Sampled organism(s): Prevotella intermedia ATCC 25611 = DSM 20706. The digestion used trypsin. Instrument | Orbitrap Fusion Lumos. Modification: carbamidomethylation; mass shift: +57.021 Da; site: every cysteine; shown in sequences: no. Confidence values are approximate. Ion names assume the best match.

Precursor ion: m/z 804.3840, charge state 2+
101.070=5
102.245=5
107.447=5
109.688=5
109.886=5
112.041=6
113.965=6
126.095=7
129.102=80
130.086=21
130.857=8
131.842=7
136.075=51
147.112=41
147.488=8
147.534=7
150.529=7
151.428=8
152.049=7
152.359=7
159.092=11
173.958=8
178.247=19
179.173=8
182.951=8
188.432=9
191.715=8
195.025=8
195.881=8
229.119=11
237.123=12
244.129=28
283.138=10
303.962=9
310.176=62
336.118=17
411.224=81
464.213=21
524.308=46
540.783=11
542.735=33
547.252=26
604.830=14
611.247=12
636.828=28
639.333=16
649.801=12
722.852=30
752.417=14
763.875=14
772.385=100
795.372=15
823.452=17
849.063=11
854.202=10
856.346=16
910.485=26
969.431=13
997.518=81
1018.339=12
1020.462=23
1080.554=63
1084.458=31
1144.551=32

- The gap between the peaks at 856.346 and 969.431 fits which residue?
  Gap 113.085: leucine or isoleucine (L/I), residue mass 113.084.

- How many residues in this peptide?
  The peptide has 14 residues.

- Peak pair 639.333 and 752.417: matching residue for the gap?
  Difference 113.084, in line with leucine or isoleucine (L/I) (residue mass 113.084).

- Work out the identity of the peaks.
  147.112	y1
310.176	y2
411.224	y3
524.308	y4
639.333	y5
752.417	y6
823.452	y7
910.485	y8
997.518	y9
1144.551	y10
636.828	y11++
722.852	y13++
336.118	b3
464.213	b4
611.247	b5
856.346	b8
969.431	b9
1084.458	b10
542.735	b10++
649.801	b12++
129.102	y1-H2O
130.086	y1-NH3
1080.554	y10-CH4SO
604.830	y11-CH4SO++
547.252	b5-CH4SO
1020.462	b10-CH4SO
772.385	prec-CH4SO++
795.372	prec-H2O++
229.119	internal LD
244.129	internal DK
136.075	Y immonium

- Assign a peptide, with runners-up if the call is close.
  YGDKM(ox)SSALDITYK
Confidence in the match: 99%

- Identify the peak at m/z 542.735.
  At m/z 542.735 the ion is b10++, which denotes the first 10 residues (YGDKMSSALD), charge 2+.

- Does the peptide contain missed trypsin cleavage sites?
  1, after K4.

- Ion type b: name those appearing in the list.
  b3, b4, b5, b8, b9, b10 and b12.

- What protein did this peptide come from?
  TonB-dependent receptor (CTM46_10115, A0A2D3LMQ5), residues 217 to 230; number of other genes with the same peptide: 10.